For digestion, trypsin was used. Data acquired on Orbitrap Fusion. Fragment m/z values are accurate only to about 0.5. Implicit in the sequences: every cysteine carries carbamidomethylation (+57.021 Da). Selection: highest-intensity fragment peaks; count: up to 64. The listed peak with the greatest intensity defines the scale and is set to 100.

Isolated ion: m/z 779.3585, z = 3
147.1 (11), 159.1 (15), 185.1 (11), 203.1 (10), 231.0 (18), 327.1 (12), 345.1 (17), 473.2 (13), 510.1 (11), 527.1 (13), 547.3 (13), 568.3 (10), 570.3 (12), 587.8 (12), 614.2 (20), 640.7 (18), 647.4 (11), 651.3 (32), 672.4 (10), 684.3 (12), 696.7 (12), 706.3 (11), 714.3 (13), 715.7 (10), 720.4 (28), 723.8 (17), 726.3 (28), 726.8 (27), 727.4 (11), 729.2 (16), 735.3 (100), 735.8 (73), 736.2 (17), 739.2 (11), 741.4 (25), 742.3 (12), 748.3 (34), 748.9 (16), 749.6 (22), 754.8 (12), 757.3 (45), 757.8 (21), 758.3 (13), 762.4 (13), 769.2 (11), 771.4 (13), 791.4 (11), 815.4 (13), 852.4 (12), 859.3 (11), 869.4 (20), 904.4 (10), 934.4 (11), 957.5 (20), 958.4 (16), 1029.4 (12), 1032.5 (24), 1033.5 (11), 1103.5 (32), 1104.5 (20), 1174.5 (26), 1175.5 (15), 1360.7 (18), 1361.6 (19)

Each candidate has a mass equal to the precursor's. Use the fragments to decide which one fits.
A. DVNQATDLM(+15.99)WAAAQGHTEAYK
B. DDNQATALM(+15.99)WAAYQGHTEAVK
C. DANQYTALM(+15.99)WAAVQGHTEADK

Candidate B: DDNQATALM(+15.99)WAAYQGHTEAVK.

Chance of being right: 0.99
Explained peaks:
147.1: y1
159.1: W immonium
203.1: a2
231.0: b2
327.1: b3-H2O
345.1: b3
473.2: b4
527.1: b5-NH3
547.3: y5
587.8: y11(2+)
684.3: y6
735.3: y20-H2O(3+) or y20-NH3(3+)
741.4: y7
742.3: y7 isotope
754.8: y13(2+)
852.4: y8-NH3
869.4: y8
1032.5: y9
1033.5: y9 isotope
1103.5: y10
1104.5: y10 isotope
1174.5: y11
1175.5: y11 isotope
1360.7: y12
1361.6: y12 isotope